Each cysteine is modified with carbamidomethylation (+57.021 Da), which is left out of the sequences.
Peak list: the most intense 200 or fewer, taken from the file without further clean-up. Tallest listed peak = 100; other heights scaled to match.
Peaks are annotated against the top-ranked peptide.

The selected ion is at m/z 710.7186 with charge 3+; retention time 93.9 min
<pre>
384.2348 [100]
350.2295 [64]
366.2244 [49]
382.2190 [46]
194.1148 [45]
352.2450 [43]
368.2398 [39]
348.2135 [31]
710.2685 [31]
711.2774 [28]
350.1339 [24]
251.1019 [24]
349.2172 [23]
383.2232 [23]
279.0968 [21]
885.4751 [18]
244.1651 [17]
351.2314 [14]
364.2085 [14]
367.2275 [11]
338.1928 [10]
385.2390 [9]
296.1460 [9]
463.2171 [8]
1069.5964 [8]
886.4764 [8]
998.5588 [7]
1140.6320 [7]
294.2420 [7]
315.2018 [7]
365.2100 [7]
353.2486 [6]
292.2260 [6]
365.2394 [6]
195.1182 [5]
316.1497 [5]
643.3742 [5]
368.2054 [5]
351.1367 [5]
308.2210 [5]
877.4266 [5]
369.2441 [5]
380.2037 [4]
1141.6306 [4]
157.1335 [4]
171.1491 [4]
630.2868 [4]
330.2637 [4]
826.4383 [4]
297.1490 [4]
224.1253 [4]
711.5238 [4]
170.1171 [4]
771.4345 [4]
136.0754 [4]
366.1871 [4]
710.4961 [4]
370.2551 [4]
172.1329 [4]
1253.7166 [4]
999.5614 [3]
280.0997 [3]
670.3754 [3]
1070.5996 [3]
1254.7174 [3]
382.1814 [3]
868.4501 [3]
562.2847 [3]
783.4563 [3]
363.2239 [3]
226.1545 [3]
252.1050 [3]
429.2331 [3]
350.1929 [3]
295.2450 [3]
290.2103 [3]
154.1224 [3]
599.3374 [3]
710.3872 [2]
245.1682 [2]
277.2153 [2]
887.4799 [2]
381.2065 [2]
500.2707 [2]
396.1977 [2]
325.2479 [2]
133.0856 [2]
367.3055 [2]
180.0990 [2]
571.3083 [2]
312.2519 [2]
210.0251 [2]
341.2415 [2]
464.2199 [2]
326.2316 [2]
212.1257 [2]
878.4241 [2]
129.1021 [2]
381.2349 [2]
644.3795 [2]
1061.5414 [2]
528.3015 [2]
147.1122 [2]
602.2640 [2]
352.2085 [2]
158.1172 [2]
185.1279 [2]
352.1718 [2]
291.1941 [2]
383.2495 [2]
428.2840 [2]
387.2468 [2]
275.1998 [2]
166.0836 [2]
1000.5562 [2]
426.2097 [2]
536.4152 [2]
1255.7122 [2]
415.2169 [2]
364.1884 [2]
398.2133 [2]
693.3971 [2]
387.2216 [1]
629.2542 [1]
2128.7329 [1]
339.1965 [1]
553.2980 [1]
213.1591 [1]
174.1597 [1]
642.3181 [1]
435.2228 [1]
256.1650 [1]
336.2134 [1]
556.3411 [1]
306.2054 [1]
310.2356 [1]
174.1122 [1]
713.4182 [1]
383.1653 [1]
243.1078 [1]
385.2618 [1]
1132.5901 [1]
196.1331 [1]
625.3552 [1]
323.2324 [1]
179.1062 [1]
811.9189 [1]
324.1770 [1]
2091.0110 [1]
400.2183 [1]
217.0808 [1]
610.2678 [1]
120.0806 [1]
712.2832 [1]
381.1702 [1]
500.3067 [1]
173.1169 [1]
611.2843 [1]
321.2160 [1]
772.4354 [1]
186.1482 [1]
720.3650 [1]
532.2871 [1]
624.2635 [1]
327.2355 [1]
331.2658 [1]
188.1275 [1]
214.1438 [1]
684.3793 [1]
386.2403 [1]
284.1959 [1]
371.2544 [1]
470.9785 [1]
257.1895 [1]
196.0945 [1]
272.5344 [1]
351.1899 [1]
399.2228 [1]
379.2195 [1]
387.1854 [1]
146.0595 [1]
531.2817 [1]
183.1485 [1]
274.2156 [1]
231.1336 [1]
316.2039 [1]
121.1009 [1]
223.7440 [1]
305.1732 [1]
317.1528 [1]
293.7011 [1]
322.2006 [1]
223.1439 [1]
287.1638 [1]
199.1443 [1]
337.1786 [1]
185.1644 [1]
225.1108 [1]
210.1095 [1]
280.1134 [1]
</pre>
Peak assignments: y1 147.1122, y2 244.1651, y3 315.2018, y4 428.2840, y5 556.3411, y6 643.3742, y7 771.4345, y8 885.4751, y9 998.5588, y10 1069.5964, y11 1140.6320, y12 1253.7166, b2 279.0968, b3 350.1339, b4 463.2171, b5 562.2847, b8 877.4266, b10 1061.5414, b11 1132.5901, y1-18 129.1021, y2-18 226.1545, y8-17 868.4501, a2 251.1019, a4 435.2228, internal LAA 256.1650, internal AIV 284.1959, internal VTD 316.1497, internal DVLA 399.2228, internal SQLA 400.2183, internal VTDV 415.2169, internal IVTD 429.2331, Y immonium 136.0754, y2 iso1 245.1682, a2 iso1 252.1050, b2 iso1 280.0997, y3 iso1 316.2039, internal VTD iso1 317.1528, b3 iso1 351.1367, b4 iso1 464.2199, y6 iso1 644.3795, y7 iso1 772.4354, b8 iso1 878.4241, y8 iso1 886.4764, y8 iso2 887.4799, y9 iso1 999.5614, y9 iso2 1000.5562, y10 iso1 1070.5996, y11 iso1 1141.6306, y12 iso1 1254.7174, y12 iso2 1255.7122
Assignment: DYAIVTDVLAAINQSQLAPK (prob. 0.99)
Chemical formula: C95H156N24O31
Calculated monoisotopic mass: 2129.1368 Da
Precursor error: -1.3 ppm
Backbone bonds with an ion: 16 of 19
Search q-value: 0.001
Source protein: Opaque-phase-specific protein OP4 (CAALFM_C105890WA, A0A1D8PDR3)
Residues: 70-89
Measured neutral mass: 2129.134 Da
Residues the ladder does not order: D1-Y2, T6-V8

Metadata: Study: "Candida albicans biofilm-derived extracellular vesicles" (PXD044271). organism=Candida albicans. Recorded for this sample: strain: SC5314; material: biofilm-derived extracellular vesicles; medium: RPMI 1640 with HEPES; time: 48 h biofilm growth. Cleavage enzyme: trypsin. Which instrument? Q Exactive HF.